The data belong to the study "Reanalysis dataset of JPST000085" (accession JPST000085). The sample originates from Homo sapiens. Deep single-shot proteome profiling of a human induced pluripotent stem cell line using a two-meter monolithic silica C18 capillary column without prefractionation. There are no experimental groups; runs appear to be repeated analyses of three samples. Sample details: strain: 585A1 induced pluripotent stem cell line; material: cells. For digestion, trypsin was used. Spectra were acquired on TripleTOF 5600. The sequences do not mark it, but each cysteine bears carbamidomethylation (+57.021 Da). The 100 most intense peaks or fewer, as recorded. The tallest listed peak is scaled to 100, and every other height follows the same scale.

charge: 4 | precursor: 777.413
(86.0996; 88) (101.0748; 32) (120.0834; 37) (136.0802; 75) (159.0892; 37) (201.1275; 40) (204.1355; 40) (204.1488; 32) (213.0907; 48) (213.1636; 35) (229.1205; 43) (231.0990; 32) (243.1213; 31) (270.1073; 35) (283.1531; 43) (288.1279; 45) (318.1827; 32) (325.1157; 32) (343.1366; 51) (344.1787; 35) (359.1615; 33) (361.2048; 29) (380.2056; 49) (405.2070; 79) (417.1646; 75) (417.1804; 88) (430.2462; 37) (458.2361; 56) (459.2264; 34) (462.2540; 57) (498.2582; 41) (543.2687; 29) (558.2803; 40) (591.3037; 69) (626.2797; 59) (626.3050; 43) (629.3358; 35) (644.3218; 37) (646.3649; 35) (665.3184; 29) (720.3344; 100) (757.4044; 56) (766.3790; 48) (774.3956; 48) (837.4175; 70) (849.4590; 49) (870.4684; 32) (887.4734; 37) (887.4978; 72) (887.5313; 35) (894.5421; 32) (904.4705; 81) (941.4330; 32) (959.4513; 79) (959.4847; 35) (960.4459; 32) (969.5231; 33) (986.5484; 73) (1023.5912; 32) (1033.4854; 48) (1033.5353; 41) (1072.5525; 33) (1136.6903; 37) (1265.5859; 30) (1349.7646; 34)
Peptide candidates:
#1 VGETAPPNAYTVTDLVEYSIVIQQLSNGK - 0.90
Mods: none; Chemical formula: C138H220N34O47; Protein match: Dolichyl-diphosphooligosaccharide--protein glycosyltransferase 48 kDa subunit (DDOST, P39656); Taxon: Homo sapiens; Residues whose order the peaks leave open: V1-A5, P6-N8, Y10-E17, Y18-I20, Q24-L25, G28-K29
What each peak is:
m/z 86.0996: imm. L/I
m/z 204.1355: y2
m/z 318.1827: y3
m/z 405.2070: y4
m/z 458.2361: b5
m/z 629.3358: y6-NH3
m/z 646.3649: y6
m/z 766.3790: b8
m/z 774.3956: y7
m/z 837.4175: b9
m/z 870.4684: y8-NH3
m/z 887.4978: y8
m/z 969.5231: y9-NH3
m/z 986.5484: y9
m/z 1349.7646: y12